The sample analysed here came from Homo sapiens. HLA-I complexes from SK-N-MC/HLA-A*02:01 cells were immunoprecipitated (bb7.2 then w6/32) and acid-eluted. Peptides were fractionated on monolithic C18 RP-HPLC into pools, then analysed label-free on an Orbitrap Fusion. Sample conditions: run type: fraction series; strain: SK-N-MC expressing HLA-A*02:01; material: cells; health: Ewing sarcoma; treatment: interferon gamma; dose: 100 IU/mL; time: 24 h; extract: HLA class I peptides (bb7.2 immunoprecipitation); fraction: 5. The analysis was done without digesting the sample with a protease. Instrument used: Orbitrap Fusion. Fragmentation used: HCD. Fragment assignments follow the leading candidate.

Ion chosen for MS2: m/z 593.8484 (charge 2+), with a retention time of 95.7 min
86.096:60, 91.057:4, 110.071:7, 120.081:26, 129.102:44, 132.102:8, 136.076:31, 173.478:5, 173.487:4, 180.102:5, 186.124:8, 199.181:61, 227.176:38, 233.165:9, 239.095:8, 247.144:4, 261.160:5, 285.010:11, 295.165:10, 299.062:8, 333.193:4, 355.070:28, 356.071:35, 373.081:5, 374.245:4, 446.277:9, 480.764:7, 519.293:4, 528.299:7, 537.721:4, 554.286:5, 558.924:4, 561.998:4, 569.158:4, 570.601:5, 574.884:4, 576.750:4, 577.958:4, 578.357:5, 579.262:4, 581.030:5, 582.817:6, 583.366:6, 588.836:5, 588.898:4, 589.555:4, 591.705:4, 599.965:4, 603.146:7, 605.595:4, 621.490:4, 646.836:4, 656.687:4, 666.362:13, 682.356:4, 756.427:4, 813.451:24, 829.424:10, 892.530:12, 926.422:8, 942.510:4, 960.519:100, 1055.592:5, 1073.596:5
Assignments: 132.10 -> y1 +L | 295.17 -> y2 +Y | 756.43 -> y6 | 813.45 -> y7 +G | 960.52 -> y8 +F | 480.76 -> y8^2 | 1073.60 -> y9 +L | 227.18 -> b2 +LL | 374.25 -> b3 +F | 892.53 -> b8 | 1055.59 -> b9 +Y | 528.30 -> b9^2 | 519.29 -> b9-H2O^2 | 199.18 -> a2 | 186.12 -> internal-GK | 233.17 -> internal-LF-CO | 261.16 -> internal-LF | 333.19 -> internal-FGK | 446.28 -> internal-LFGK | 86.10 -> Imm-L/I | 120.08 -> Imm-F | 136.08 -> Imm-Y
Possible identities: {"LLFGKIGYYL": "very strong, 99%"}
Mods: none; Elemental formula: C61H91N11O13; Error: +2.1 ppm; Explained intensity: 58%; Bond coverage: 6 of 9; Taxon: Homo sapiens; Neutral mass: 1185.682 Da